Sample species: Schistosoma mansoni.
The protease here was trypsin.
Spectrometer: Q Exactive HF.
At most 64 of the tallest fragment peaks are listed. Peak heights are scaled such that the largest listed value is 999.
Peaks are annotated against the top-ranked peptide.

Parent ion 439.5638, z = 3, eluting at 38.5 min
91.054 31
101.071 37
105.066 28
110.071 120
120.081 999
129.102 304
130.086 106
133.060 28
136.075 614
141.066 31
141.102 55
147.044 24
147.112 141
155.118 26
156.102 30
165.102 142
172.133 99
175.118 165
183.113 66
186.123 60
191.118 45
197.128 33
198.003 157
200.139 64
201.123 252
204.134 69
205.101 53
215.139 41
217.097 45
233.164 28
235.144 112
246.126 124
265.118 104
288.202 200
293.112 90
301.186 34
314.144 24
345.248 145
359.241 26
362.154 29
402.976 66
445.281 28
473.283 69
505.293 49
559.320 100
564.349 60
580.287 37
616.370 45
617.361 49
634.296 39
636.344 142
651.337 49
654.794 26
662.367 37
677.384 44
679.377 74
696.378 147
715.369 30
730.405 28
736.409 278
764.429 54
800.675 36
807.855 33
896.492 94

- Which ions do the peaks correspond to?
  120.08: imm F | 129.10: y1-H2O | 696.38: y6 | 147.11: y1 | 110.07: imm H | 130.09: y1-NH3 | 559.32: y5 | 896.49: y8 | 505.29: y9^2 | 101.07: imm Q | 445.28: y4 | 314.14: int(NQA)

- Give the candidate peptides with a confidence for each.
  1. FC[Carbamidomethyl]LSIHNQAVK	99%

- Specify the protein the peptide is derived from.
  26S proteasome regulatory subunit RPN3 (G4LV41), residues 344 to 354.